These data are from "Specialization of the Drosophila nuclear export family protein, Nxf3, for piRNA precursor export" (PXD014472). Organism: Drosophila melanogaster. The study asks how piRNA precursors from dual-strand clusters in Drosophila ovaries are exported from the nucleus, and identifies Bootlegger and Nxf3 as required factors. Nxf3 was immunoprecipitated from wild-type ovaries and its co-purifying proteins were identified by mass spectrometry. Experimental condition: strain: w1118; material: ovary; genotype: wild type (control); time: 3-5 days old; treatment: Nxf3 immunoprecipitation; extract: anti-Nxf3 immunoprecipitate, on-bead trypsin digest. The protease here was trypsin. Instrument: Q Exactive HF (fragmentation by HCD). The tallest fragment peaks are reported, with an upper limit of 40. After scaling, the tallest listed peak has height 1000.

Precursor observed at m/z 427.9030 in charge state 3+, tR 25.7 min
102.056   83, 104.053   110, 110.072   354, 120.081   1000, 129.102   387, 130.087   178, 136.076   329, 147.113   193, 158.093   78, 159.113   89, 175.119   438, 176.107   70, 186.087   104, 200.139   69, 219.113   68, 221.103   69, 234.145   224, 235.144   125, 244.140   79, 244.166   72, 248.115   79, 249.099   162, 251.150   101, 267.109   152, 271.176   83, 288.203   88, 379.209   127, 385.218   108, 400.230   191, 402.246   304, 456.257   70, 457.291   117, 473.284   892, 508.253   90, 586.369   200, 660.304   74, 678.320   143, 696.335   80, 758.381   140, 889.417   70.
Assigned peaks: 175.119 = y1 +R | 288.203 = y2 +L | 402.246 = y3 +N | 473.284 = y4 +A | 586.369 = y5 +L | 379.209 = b3 +IQH | 508.253 = b4 +E | 696.335 = b6 +ST | 158.093 = y1-NH3 | 271.176 = y2-NH3 | 385.218 = y3-NH3 | 456.257 = y4-NH3 | 678.320 = b6-H2O | 186.087 = internal-AN | 249.099 = internal-HE-H2O | 267.109 = internal-HE | 102.056 = E immonium | 110.072 = H immonium
Rank 1: IQHESTLANLR
Estimated probability: 99%
Alternatives: none close
Modifications: none
Theoretical neutral mass: 1280.6837 Da
Precursor mass error: +2.7 ppm
Bonds covered: 7 of 10
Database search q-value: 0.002
Specificity: one end was not made by the enzyme